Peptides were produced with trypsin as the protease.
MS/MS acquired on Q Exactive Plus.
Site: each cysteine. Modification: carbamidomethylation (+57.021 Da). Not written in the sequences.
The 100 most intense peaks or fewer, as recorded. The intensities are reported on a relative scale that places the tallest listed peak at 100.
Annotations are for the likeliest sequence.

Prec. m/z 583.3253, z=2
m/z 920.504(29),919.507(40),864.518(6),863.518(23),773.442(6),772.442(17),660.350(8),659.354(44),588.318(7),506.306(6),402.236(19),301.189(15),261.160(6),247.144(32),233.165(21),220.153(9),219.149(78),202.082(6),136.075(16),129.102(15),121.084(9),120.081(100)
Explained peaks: {"301.189": "y_3 +GPK", "402.236": "y_4 +T", "588.318": "y_5 +W", "659.354": "y_6 +A", "772.442": "y_7 +I", "919.507": "y_8 +F", "247.144": "b_2 +FV", "129.102": "y_1-H2O", "219.149": "a_2", "233.165": "int FI-CO", "261.160": "int FI", "120.081": "immonium F", "121.084": "immonium F iso1", "220.153": "a_2 iso1", "773.442": "y_7 iso1", "920.504": "y_8 iso1"}
Match: FVFIAWTGPK
Confidence in the match: 0.99
Error: +2.5 ppm
Share of listed intensity explained: 87%
Bonds covered: 6 of 9
Precursor neutral mass: 1164.636 Da
Order not fixed by the main ion series: F1-V2, G8-K10